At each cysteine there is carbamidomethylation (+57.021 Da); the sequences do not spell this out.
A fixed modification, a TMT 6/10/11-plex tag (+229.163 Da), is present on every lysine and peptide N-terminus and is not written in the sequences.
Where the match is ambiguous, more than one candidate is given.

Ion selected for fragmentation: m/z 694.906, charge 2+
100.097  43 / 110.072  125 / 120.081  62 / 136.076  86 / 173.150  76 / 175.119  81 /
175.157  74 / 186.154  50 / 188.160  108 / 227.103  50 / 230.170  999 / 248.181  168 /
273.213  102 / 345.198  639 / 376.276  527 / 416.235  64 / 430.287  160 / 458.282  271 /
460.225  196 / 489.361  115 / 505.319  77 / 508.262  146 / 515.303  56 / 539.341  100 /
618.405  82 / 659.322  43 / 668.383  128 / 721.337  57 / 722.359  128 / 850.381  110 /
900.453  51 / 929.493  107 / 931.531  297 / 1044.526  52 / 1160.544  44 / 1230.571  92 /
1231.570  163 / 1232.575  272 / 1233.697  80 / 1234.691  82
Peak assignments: y1 at 376.276, y2 at 489.361, y3 at 618.405, y6 at 931.531, b1 at 345.198, b2 at 458.282, b6 at 900.453, a2 at 430.287, tag ion at 230.170
Top hit: DIPSEEIK
Certainty: confident, 99%
Lower-ranked matches: n/a
Theoretical neutral mass: 1387.7964 Da; Explained intensity: 51%; Bond coverage: 5 of 7; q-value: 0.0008; From protein: THO complex 1 (THOC1, A0A669BJF0); Location: 532-539; Protein's organism: Oreochromis niloticus
Looks chimeric with: DDGGFEYK (2+, m/z 694.86): b2 at 460.225, y2 at 539.341, y3 at 668.383, b5 at 721.337, b6 at 850.381, y6 at 929.493, y7 at 1044.526

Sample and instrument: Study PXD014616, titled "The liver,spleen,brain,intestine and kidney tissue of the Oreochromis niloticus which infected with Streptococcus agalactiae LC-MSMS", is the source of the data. This sample is of Oreochromis niloticus niloticus origin. Experimental condition: fraction: 5. Digestion protease: trypsin. Note that the data were acquired on Q Exactive with HCD fragmentation.